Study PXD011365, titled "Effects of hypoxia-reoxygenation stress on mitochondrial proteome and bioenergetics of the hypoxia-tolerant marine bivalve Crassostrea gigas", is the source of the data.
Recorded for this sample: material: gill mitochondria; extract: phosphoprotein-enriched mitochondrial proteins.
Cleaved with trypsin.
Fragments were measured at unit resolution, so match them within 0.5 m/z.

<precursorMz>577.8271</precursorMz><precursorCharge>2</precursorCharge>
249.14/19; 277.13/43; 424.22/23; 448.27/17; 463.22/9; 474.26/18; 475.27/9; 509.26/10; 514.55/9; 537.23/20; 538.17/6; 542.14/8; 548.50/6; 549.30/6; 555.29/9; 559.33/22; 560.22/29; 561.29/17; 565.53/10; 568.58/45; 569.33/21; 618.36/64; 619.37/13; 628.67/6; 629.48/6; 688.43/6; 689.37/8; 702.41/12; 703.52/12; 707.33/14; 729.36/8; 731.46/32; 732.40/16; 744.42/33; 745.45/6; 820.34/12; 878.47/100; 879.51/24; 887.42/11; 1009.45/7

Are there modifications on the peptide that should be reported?
No, nothing to report.

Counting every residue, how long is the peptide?
Residue count: 10.

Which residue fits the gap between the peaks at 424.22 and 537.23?
Observed 113.01, residue mass 113.08, matched to leucine or isoleucine (L/I).

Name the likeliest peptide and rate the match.
FEFLGLTLSK [firm]

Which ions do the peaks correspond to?
a2 249.14, b2 277.13, b3 424.22, y4 448.27, a4 509.26, b4 537.23, b4 isotope 538.17, y5 561.29, prec-18^2 568.58, y6 618.36, y6 isotope 619.37, b6-18 689.37, b6 707.33, y7 731.46, y7 isotope 732.40, y8 878.47, y8 isotope 879.51

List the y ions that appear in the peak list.
y4, y5, y6, y7 and y8.

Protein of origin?
G8 domain-containing protein (A0A8W8MA09), residues 937 to 946 (shared; other genes: 4).

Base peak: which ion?
That's y8 at m/z 878.47, in other words the last 8 residues (FLGLTLSK), charge 1+.

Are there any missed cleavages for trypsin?
Zero missed sites.